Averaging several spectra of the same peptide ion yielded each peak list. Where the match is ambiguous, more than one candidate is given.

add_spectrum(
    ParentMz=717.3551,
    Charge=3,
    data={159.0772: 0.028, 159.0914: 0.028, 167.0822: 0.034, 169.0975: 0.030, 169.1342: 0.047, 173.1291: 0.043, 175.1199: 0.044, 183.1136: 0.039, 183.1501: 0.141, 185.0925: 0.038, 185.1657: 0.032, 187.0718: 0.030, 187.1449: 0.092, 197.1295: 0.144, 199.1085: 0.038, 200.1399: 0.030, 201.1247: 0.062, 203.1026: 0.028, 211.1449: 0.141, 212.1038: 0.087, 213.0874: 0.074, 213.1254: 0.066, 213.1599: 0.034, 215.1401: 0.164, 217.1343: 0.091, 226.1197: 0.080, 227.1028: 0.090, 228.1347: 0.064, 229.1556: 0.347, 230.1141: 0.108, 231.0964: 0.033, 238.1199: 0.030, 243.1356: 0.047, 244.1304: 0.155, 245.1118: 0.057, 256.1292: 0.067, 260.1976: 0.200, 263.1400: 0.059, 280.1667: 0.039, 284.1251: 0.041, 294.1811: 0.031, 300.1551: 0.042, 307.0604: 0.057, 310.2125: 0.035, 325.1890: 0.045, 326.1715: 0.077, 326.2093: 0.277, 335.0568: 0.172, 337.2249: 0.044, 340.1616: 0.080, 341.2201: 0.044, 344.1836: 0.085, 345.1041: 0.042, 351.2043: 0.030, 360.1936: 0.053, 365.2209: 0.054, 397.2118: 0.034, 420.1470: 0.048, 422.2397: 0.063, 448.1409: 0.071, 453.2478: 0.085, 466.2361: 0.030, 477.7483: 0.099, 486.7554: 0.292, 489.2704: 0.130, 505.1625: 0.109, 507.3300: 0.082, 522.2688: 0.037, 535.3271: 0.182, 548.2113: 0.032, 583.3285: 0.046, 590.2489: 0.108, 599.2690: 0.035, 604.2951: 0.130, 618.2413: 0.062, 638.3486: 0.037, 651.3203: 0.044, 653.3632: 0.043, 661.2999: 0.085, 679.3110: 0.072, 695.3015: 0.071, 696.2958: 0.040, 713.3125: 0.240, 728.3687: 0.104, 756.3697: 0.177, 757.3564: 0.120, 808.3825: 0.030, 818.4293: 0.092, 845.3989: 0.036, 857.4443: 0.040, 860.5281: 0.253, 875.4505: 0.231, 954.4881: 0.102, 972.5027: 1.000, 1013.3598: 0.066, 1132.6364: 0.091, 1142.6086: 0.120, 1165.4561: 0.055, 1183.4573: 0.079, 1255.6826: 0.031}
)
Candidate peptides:
- LTEM[+15.9949]GFPCIGLPGTIDNDIK	fairly high, 90%
- LTEMGFP[+15.9949]CIGLPGTIDNDIK	very low, 5%
Same sequence; the site is what is uncertain.
Modified residues: oxidation on M4 | Molecular formula: C94H152N22O31S2 | Calculated monoisotopic mass: 2149.0435 Da | Matched intensity: 38% | Protein: ATP-dependent 6-phosphofructokinase isozyme 1 (pfkA, P0A796) | Protein's organism: Escherichia coli | Order not shown by the fragments: L1-T2, M4-F6, P7-C8, G10-L11, T14-I15, N17-D18, I19-K20
Matched peaks under the best match: {"a2": 187.1449, "b2-H2O": 197.1295, "b2": 215.1401, "internal-PGT-H2O": 238.1199, "internal-PGT": 256.1292, "y2": 260.1976, "internal-GLPG": 325.1890, "b3-H2O": 326.1715, "b3": 344.1836, "internal-DND": 345.1041, "y9-H2O²⁺": 477.7483, "y9²⁺": 486.7554, "y4": 489.2704, "y5": 604.2951, "b6": 695.3015, "b6 M+1": 696.2958, "b7-CH4SO": 728.3687, "y7": 818.4293, "y8-H2O": 857.4443, "y8": 875.4505, "y9-H2O": 954.4881, "y9": 972.5027, "y11": 1142.6086, "y12": 1255.6826}

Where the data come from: The sample was taken from Escherichia coli. The fragmentation method was HCD.